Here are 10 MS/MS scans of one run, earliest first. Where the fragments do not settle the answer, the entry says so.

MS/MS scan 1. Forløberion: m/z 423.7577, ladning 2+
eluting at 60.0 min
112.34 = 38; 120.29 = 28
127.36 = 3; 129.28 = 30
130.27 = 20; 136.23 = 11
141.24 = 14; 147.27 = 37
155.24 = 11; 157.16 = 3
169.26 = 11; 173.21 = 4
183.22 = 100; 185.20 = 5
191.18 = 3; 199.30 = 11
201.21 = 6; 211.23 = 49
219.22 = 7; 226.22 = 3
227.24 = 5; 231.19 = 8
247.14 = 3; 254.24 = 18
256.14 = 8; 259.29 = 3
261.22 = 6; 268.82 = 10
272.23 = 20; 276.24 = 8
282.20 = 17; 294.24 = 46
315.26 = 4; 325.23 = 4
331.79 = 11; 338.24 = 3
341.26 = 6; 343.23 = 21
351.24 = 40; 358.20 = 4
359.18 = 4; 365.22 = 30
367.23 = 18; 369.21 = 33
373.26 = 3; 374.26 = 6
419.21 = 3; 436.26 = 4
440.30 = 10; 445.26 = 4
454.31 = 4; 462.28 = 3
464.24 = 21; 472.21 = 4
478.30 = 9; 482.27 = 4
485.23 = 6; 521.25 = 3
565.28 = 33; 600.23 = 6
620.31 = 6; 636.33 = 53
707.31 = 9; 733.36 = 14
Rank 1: [Delta:H(2)C(2)]-LAASIAFK [85%]
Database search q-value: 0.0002
Fragment annotation: 112.34 -> a1, 120.29 -> immonium F, 147.27 -> y1, 183.22 -> a2, 211.23 -> b2, 254.24 -> a3, 276.24 -> y2-H2O, 282.20 -> b3, 294.24 -> y2, 341.26 -> a4, 351.24 -> b4-H2O, 365.22 -> y3, 369.21 -> b4, 464.24 -> b5-H2O, 478.30 -> y4, 482.27 -> b5, 565.28 -> y5, 636.33 -> y6, 707.31 -> y7

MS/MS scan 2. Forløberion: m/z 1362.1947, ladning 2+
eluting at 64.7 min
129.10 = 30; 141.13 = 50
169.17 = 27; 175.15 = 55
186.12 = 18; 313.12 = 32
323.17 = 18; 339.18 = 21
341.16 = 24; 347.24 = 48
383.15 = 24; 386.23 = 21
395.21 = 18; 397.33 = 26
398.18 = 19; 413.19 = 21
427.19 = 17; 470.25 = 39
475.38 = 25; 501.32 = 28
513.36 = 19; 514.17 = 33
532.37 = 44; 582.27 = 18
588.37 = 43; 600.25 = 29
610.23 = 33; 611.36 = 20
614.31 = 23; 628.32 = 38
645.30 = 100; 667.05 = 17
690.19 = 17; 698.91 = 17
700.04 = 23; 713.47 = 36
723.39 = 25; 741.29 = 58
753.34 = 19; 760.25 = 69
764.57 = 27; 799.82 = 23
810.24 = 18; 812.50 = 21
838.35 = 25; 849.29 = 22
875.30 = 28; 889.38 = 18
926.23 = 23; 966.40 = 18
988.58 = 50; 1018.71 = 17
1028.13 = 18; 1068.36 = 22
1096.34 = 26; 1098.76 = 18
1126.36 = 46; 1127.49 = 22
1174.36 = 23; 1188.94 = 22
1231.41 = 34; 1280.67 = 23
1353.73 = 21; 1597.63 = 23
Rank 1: KVLESAIANAEHNDGADIDDLK[Carbamidomethyl]VTK [60%]; alternatively KVLESAIANAEHNDGADIDD[Carbamidomethyl]LKVTK [10%]
The fragments leave the site open.
Fragment annotation for the first candidate: 129.10 -> y1-H2O, 313.12 -> a3, 323.17 -> b3-H2O, 341.16 -> b3, 347.24 -> y3, 470.25 -> b4, 532.37 -> y4, 600.25 -> a6, 610.23 -> b6-H2O, 628.32 -> b6, 645.30 -> y5, 723.39 -> b7-H2O, 741.29 -> b7, 760.25 -> y6, 812.50 -> b8, 875.30 -> y7, 926.23 -> b9, 988.58 -> y8, 1126.36 -> b11, 1127.49 -> b11 iso1, 1174.36 -> y10, 1188.94 -> b22^2+, 1231.41 -> y11, 1597.63 -> y14

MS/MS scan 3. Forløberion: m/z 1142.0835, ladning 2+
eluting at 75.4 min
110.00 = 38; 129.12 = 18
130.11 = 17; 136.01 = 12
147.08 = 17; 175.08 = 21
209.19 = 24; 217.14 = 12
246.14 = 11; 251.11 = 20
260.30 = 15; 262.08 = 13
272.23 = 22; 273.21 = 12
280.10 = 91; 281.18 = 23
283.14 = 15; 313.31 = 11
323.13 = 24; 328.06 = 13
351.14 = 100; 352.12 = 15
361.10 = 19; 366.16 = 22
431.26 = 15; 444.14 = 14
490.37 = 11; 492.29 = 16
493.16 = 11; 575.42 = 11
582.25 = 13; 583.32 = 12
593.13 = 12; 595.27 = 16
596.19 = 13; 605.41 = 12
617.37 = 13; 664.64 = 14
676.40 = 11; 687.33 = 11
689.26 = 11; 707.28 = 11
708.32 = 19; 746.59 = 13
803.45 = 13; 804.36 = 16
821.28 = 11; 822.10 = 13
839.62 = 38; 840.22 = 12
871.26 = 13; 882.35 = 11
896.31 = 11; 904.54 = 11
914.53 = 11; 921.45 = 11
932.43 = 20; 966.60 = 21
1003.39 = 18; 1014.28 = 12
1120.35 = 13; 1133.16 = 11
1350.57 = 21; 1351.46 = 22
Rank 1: AAHAPFISHPAAFC[Carbamidomethyl]QALMTLK with an M+1 precursor [99%]
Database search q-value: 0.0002
Fragment annotation: 110.00 -> immonium H, 129.12 -> y1-H2O, 147.08 -> y1, 260.30 -> y2, 262.08 -> b3-H2O, 280.10 -> b3, 323.13 -> a4, 351.14 -> b4, 352.12 -> b4 iso1, 361.10 -> y3, 492.29 -> y4, 595.27 -> b6, 605.41 -> y5, 676.40 -> y6, 708.32 -> b7, 804.36 -> y7, 839.62 -> b16^2+, 904.54 -> a9, 914.53 -> b9-H2O, 932.43 -> b9, 966.60 -> y17^2+, 1350.57 -> y12, 1351.46 -> y12 iso1

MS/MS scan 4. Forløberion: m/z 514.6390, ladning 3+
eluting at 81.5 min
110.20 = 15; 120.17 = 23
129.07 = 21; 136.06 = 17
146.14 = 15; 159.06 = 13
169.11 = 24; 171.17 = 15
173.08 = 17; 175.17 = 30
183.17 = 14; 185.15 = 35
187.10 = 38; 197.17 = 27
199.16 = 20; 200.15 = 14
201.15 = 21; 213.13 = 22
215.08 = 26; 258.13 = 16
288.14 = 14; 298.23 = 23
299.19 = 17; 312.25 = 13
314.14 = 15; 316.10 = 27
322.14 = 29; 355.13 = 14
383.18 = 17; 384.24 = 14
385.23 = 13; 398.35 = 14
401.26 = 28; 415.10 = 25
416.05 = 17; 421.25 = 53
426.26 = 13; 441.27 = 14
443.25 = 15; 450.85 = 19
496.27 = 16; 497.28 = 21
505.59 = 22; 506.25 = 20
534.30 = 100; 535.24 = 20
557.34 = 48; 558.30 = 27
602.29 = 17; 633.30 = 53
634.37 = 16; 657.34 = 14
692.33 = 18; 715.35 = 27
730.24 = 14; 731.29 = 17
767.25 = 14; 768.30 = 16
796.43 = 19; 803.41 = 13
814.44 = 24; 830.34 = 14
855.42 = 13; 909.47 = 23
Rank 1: [Delta:H(2)C(2)]-IKEQVDGLVIVFR [80%]
Fragment annotation: 120.17 -> immonium F, 175.17 -> y1, 199.16 -> b3^2+, 322.14 -> y2, 421.25 -> y3, 497.28 -> a4, 534.30 -> y4, 535.24 -> y4 iso1, 633.30 -> y5, 634.37 -> y5 iso1, 796.43 -> b7, 803.41 -> y7, 909.47 -> b8

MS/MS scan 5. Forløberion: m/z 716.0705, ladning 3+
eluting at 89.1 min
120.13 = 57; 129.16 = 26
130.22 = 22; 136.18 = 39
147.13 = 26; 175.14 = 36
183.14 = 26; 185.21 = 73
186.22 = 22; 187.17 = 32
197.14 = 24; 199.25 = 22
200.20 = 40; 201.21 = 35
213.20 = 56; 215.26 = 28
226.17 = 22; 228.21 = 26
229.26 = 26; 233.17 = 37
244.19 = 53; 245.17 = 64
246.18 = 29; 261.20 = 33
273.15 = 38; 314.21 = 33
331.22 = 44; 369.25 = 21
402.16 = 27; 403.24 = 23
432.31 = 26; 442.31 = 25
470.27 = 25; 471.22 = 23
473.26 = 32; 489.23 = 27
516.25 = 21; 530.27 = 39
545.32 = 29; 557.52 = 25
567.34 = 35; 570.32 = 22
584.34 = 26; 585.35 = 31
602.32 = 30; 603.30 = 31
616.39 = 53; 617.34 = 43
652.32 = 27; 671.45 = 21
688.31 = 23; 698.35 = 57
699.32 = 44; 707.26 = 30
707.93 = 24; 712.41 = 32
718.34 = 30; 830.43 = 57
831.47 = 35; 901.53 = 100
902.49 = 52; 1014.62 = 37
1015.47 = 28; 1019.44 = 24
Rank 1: MKNLLDTVTQAANSLLTALK with an M+1 precursor [50%]; alternatively LTIVRLENFSAQDLIDLGK with an M+1 precursor [10%]
The evidence is split between these peptides.
Fragment annotation for the first candidate: 129.16 -> y1-H2O, 147.13 -> y1, 244.19 -> b4^2+, 331.22 -> y3, 432.31 -> y4, 470.27 -> b4-NH3, 545.32 -> y5, 830.43 -> y16^2+

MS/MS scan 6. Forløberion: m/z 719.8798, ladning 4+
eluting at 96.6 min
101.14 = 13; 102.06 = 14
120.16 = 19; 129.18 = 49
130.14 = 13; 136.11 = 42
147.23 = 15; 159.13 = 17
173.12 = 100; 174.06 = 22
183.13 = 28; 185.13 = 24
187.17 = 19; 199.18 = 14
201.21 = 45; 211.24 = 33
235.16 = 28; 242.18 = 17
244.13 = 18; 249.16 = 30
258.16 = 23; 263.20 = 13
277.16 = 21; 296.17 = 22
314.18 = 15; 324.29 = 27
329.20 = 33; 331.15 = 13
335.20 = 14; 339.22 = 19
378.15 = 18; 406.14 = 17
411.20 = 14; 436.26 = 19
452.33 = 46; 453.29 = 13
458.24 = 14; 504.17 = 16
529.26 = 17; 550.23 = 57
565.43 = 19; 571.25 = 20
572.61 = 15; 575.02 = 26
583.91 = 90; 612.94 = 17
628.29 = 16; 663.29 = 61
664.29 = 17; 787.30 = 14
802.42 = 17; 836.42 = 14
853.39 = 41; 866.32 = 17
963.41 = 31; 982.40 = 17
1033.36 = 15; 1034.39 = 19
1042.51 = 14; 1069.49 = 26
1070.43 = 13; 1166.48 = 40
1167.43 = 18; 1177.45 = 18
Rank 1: SLQEAVM[Oxidation]EEIIKPILPSEW[Trp->Kynurenin]LNTSTK [90%]
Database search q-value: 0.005
Fragment annotation: 173.12 -> a2, 183.13 -> b2-H2O, 201.21 -> b2, 329.20 -> b3, 335.20 -> y3, 436.26 -> y4, 458.24 -> b4, 529.26 -> b5, 550.23 -> y5, 583.91 -> y10^2+, 628.29 -> b6, 663.29 -> y6, 664.29 -> y6 iso1, 836.42 -> y7-NH3, 853.39 -> y7, 982.40 -> y8, 1033.36 -> b9, 1069.49 -> y9, 1070.43 -> y9 iso1, 1166.48 -> y10, 1167.43 -> y10 iso1

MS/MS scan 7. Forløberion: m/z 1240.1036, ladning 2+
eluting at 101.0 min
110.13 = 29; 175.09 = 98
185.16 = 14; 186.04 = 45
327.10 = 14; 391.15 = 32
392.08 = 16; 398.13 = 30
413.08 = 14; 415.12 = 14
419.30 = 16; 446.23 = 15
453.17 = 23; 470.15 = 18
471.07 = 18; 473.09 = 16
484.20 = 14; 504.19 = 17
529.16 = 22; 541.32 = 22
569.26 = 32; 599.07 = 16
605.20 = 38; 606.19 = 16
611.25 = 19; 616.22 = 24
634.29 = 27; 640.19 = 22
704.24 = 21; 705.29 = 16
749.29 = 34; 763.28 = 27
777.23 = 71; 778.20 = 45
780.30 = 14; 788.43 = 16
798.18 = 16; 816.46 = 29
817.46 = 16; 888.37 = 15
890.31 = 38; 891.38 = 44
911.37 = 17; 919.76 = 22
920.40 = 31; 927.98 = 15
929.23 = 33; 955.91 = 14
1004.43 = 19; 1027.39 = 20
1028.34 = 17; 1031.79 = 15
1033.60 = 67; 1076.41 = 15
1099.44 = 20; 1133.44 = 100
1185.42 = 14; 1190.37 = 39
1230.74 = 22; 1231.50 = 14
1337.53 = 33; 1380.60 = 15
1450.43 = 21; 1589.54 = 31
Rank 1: NVPN[Deamidated]GQMSSLIFGELQENTLMR [75%]; alternatively N[Deamidated]VPNGQMSSLIFGELQENTLMR [10%]
Fragment annotation for the first candidate: 175.09 -> y1, 186.04 -> a2, 398.13 -> a4, 419.30 -> y3, 611.25 -> b6, 616.22 -> y5-H2O, 634.29 -> y5, 763.28 -> y6, 888.37 -> a9, 891.38 -> y7, 1004.43 -> y8, 1027.39 -> y18^2+, 1133.44 -> y9, 1190.37 -> y10, 1337.53 -> y11

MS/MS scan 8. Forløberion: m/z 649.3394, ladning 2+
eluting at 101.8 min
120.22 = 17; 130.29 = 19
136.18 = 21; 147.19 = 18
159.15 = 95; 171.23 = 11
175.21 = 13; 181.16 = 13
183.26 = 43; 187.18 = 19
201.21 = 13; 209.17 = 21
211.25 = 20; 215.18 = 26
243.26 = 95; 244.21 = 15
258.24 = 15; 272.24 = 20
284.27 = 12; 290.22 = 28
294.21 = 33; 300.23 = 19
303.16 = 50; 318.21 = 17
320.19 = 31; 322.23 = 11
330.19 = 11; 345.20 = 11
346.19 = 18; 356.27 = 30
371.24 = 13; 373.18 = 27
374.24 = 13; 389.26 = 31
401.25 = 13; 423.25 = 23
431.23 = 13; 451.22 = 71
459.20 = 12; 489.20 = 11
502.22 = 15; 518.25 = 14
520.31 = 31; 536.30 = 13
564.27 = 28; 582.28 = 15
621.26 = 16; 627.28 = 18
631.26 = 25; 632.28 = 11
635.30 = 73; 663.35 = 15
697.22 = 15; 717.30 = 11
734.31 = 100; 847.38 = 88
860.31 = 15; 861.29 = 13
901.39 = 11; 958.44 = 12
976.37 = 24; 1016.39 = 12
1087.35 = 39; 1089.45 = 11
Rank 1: PIADALNAELDR [45%]; alternatively RTFDDIINFR with an M+1 precursor [10%]
The evidence is split between these peptides.
Fragment annotation for the first candidate: 175.21 -> y1, 183.26 -> a2, 211.25 -> b2, 272.24 -> y2-H2O, 290.22 -> y2, 451.22 -> y8^2+, 717.30 -> y6, 901.39 -> y8, 1016.39 -> y9, 1087.35 -> y10

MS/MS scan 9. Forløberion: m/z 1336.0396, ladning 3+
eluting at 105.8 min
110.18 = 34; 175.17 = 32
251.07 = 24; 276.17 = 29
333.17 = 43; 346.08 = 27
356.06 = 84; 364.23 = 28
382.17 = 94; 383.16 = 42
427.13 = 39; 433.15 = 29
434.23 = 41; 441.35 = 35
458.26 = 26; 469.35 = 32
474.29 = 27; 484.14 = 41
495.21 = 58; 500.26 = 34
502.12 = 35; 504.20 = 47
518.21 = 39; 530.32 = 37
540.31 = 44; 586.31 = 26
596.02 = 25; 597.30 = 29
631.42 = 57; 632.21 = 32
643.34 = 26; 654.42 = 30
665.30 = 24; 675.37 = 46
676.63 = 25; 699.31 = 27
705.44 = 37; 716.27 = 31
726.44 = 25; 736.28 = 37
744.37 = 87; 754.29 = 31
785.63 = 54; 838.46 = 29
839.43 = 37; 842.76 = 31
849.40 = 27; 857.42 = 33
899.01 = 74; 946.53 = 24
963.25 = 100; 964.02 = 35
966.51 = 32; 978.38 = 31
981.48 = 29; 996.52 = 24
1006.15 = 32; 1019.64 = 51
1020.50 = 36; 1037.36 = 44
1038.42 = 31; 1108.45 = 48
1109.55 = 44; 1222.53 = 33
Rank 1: LMHIHENRPGVLTALNQIFAEQGVNIAAQYLQTSAR with an M+2 precursor [90%]
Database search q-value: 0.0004
Fragment annotation: 110.18 -> immonium H, 175.17 -> y1, 333.17 -> y3, 364.23 -> b3-H2O, 382.17 -> b3, 434.23 -> y4, 495.21 -> b4, 675.37 -> y6, 699.31 -> b12^2+, 785.63 -> b14^2+, 838.46 -> y7, 857.42 -> b7-H2O or b23^3+, 899.01 -> b16^2+, 963.25 -> b17^2+, 966.51 -> y8, 1019.64 -> b18^2+, 1108.45 -> y10

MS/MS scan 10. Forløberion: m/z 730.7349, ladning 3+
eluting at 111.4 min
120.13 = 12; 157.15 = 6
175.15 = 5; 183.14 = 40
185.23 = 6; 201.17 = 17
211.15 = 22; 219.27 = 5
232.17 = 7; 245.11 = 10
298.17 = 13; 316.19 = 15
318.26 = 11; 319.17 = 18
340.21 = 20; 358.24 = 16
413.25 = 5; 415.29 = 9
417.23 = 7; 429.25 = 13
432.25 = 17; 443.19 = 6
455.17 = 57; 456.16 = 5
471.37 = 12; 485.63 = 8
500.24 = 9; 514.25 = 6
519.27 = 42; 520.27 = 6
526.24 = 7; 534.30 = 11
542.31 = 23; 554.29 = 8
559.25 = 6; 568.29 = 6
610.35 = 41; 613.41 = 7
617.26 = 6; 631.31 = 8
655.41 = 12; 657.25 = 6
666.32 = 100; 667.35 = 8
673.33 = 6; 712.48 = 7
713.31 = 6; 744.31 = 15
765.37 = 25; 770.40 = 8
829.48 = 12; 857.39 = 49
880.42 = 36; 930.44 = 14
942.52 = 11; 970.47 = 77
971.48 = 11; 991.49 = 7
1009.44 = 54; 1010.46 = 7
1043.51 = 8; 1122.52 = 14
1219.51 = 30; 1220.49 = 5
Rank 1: unassigned

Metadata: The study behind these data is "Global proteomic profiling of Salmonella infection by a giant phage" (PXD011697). Organism(s): Salmonella phage SPN3US. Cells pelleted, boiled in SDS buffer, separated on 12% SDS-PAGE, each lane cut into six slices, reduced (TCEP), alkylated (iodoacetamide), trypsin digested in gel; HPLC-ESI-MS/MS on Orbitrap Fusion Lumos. Sample conditions: material: cells; medium: M9CA medium with glucose. Protease used: trypsin. What were the spectra measured on? Orbitrap Fusion Lumos. The fragment scans are low resolution (about ±0.5 m/z).